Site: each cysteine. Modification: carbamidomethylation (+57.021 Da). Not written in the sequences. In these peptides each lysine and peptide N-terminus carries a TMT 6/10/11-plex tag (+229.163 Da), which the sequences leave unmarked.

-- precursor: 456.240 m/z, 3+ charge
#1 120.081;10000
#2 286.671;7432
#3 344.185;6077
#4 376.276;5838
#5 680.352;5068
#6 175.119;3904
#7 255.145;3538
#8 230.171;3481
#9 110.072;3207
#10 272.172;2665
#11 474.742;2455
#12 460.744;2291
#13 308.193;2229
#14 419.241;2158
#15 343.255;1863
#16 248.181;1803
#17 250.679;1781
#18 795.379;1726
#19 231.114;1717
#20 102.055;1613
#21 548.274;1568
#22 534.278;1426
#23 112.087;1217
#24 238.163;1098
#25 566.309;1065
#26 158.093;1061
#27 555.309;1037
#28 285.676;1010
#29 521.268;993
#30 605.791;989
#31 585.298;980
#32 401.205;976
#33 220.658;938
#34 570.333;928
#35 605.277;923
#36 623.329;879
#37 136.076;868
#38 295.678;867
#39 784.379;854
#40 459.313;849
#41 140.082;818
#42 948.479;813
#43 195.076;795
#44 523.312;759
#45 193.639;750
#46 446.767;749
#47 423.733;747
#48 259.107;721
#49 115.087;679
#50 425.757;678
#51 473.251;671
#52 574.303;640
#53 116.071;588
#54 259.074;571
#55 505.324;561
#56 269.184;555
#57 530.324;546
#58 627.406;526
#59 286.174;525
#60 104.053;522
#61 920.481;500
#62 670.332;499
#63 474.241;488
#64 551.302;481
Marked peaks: y1+ +R (175.119), y2+ +P (272.172), y3+ +F (419.241), y4+ +F (566.309), y5+ +G (623.329), y6+ +G (680.352), y7+ +D (795.379), b1++ +R (193.639), b3++ +AD (286.671), b4++ +D (344.185), b6++ +GG (401.205), b7+ +F (948.479), b7++ (474.742), b8++ +F (548.274), y1-NH3+ (158.093), y2-NH3+ (255.145), b3-NH3+ (555.309), b4-NH3+ (670.332), b6-NH3+ (784.379), a7+ (920.481), imm(R-NH3) (112.087), imm(F) (120.081), intact tag (230.171)
Top candidate: RADDGGFFPR
Confidence: secure
Other candidates: none close
Modified residues: only the fixed ones
Share of listed intensity explained: 56%
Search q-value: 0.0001
Residues whose order the peaks leave open: A2-D3

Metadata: Sample origin: Rattus norvegicus. Recorded for this sample: material: adenohypophysis; multiplexed conditions: negative control and GnRH (gonadorelin) treated. The enzyme used for digestion was trypsin. These are HCD spectra acquired on Q Exactive HF.